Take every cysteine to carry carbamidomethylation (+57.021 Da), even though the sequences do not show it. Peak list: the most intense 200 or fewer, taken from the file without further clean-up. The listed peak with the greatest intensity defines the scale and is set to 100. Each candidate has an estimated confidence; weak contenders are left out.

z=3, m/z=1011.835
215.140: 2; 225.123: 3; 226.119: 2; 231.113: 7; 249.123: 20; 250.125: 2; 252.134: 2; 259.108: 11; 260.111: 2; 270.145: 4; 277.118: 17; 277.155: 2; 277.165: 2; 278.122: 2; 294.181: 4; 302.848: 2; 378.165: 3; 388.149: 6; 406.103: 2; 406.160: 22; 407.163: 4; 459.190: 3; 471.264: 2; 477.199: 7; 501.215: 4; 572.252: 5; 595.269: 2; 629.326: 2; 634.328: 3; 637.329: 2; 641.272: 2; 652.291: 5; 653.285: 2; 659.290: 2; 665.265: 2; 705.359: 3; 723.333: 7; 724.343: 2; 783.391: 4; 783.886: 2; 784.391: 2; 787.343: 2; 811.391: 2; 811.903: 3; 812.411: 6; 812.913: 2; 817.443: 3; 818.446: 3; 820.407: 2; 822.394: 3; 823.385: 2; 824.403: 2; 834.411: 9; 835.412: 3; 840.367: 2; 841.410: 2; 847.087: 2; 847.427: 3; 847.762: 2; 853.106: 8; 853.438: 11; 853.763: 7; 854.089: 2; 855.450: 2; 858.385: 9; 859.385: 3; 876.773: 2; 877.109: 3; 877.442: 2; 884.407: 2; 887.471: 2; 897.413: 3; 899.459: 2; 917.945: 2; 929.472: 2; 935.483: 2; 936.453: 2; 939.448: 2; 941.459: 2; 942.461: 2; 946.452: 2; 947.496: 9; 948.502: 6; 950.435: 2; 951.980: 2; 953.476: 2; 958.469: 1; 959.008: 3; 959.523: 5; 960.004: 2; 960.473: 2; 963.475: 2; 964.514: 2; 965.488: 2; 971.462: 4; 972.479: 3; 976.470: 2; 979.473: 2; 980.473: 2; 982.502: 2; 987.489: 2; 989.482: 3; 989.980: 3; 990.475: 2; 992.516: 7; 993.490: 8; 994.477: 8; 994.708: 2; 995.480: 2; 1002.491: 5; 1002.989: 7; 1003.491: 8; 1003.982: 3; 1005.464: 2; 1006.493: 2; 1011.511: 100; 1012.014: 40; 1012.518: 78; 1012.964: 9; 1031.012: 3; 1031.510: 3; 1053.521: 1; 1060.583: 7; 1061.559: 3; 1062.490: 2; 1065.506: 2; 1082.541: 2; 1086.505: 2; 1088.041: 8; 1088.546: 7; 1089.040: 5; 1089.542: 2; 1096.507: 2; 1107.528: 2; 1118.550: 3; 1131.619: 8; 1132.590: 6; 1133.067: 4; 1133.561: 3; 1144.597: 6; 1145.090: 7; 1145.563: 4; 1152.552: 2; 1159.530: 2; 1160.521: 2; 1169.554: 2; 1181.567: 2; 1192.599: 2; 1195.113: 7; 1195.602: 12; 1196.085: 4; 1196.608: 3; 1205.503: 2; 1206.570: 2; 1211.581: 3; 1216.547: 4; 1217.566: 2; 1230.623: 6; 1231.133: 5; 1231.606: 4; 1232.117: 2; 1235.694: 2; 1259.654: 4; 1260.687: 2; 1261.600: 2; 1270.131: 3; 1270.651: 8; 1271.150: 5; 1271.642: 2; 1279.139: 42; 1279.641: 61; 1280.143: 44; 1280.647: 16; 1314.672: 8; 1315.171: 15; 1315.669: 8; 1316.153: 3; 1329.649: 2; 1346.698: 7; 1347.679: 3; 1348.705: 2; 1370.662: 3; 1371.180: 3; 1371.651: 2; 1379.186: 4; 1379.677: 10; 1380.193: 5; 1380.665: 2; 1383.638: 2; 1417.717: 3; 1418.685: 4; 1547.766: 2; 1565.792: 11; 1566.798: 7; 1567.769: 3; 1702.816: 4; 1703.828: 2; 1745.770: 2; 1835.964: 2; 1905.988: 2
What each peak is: int(TI) (215.140); a2 (249.123); a2 M+1 (250.125); int(PAT-18) (252.134); b2-18 (259.108); b2-18 M+1 (260.111); int(PAT) (270.145); b2 (277.118); y2-17 (277.155); b2 M+1 (278.122); y2 (294.181); a3 (378.165); b3-18 (388.149); b3 (406.160); b3 M+1 (407.163); b4-18 (459.190); b4 (477.199); y5 (595.269); y6 (652.291); y7 (723.333); b15(2+) (783.391); b15(2+) M+1 (783.886); b15(2+) M+2 (784.391); y8 (822.394); b8-18 (841.410); y16-18(2+) (899.459); y9 (935.483); y17(2+) (951.980); b18(2+) (976.470); y18(2+) (987.489); y19(2+) (1031.012); y19(2+) M+1 (1031.510); y10-17 (1065.506); y10 (1082.541); y20(2+) (1088.041); y20(2+) M+1 (1088.546); y20(2+) M+2 (1089.040); y20(2+) M+3 (1089.542); y21(2+) (1144.597); y21(2+) M+1 (1145.090); y22(2+) (1195.113); y11 (1211.581); y23(2+) (1230.623); y23(2+) M+1 (1231.133); y24-18(2+) (1270.131); y24-17(2+) (1270.651); y24-17(2+) M+1 (1271.150); y24-17(2+) M+2 (1271.642); y24(2+) (1279.139); y24(2+) M+1 (1279.641); y24(2+) M+2 (1280.143); y24(2+) M+3 (1280.647); y25(2+) (1314.672); y25(2+) M+1 (1315.171); y25(2+) M+2 (1315.669); b26(2+) (1370.662); y26(2+) (1379.186); y26(2+) M+1 (1379.677); b15-18 (1547.766); y14 (1565.792); y14 M+1 (1566.798); y15 (1702.816); y15 M+1 (1703.828)
Proposed sequence: (ac)-SFEAPATINSASLHPEKEFLVAGGEDFK 0.85
Formula: C137H205N33O45
Explained intensity: 42%
Bonds covered: 21 of 27
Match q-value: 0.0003
Source protein: Serine-threonine kinase receptor-associated protein (Strap, Q9Z1Z2)
Protein positions: 219-246
Precursor neutral mass: 3032.483 Da

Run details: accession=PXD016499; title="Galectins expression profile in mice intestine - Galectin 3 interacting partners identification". Sampled organism(s): Mus musculus. Recorded for this sample: strain: C57BL/6; material: jejunum enterocytes. Proteins were cut into peptides with trypsin. Fragmented using HCD.